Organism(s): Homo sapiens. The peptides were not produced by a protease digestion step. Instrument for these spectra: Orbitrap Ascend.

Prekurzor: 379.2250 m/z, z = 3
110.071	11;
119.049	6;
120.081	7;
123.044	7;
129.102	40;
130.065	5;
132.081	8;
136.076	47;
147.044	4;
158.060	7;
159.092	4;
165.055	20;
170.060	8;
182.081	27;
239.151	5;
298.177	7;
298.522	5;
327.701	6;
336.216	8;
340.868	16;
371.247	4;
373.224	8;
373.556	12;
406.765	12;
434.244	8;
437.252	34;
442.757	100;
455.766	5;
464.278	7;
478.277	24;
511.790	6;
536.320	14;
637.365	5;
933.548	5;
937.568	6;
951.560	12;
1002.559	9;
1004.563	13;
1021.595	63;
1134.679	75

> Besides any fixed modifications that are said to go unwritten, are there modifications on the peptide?
No, nothing to report.

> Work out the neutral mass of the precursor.
1134.653 Da [(m/z − 1.00728) × 3].

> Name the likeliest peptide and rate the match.
KQKNTVVRY
Certainty: 0.99

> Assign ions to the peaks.
120.081  b2-H2O++
136.076  imm(Y)
182.081  y1
239.151  b2-H2O
373.224  parent-H2O+++
373.556  parent-NH3+++
437.252  y3
536.320  y4
637.365  y5
937.568  b8-NH3

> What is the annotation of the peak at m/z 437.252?
The signal at m/z 437.252 is annotated y3: the last 3 residues (VRY), charge 1+.

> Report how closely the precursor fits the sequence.
Calc. m/z 379.2243, error +2.0 ppm.